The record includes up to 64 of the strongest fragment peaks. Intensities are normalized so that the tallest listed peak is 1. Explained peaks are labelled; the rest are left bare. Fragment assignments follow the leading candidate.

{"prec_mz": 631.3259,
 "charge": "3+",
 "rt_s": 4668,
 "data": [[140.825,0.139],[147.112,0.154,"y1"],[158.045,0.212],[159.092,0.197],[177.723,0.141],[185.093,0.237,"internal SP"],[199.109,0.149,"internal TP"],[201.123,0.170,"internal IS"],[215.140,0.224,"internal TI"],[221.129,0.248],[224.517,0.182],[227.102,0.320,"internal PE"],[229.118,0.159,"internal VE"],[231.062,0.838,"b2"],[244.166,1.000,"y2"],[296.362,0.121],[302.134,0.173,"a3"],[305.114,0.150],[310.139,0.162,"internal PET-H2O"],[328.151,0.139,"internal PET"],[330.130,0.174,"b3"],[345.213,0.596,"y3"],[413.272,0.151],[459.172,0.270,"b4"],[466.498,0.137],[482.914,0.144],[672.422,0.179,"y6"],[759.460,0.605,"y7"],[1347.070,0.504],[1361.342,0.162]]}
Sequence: N[Deamidated]DVEISPETFSTIITPK (confidence 98%)
Mass error: +5.1 ppm | Share of listed intensity explained: 69% | Organism: Sordaria macrospora | Neutral mass: 1890.956 Da

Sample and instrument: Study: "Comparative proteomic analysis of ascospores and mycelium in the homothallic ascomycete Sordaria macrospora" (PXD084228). Derived from Sordaria macrospora. Sample details: genotype: wild type; medium: SWG medium. The protease used was trypsin. Spectra were acquired by HCD fragmentation; the instrument was Q Exactive HF.